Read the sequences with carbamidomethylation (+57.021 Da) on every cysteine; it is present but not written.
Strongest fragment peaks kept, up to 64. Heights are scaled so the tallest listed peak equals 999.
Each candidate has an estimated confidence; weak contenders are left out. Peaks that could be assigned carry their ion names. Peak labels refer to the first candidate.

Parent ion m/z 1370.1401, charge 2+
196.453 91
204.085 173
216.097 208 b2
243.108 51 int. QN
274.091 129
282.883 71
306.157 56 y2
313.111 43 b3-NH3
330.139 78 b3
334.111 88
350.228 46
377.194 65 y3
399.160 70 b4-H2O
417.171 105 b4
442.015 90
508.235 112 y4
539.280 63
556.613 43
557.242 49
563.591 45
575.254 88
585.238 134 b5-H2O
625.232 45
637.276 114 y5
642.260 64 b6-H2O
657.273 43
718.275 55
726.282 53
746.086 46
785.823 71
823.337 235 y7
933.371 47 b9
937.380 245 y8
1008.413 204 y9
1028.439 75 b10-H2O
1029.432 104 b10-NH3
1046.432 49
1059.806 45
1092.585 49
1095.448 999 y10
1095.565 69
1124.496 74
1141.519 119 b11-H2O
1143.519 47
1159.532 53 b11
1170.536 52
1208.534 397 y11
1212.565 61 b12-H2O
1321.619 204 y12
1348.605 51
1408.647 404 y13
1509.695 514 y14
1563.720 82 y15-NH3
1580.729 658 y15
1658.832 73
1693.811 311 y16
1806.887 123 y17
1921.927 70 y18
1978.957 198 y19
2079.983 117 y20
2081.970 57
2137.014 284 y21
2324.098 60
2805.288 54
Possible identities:
1) SQNSWGTGDLLATSLISANGEEMAMR (almost certain)
Molecular formula: C113H183N33O42S2
Theoretical neutral mass: 2738.2640 Da
Backbone bonds with an ion: 22 of 25
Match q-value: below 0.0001
Protein: Lamin A (LMNA, A0A671W445)
Organism: Sparus aurata
Order taken from the database: S1-Q2, G20-E21, M25-R26

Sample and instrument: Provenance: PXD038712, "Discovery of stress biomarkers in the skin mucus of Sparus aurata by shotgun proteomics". Organism of origin: Sparus aurata. The sample: material: skin mucus; treatment: repeated net-handling. Proteolysis: trypsin. Recorded on Q Exactive.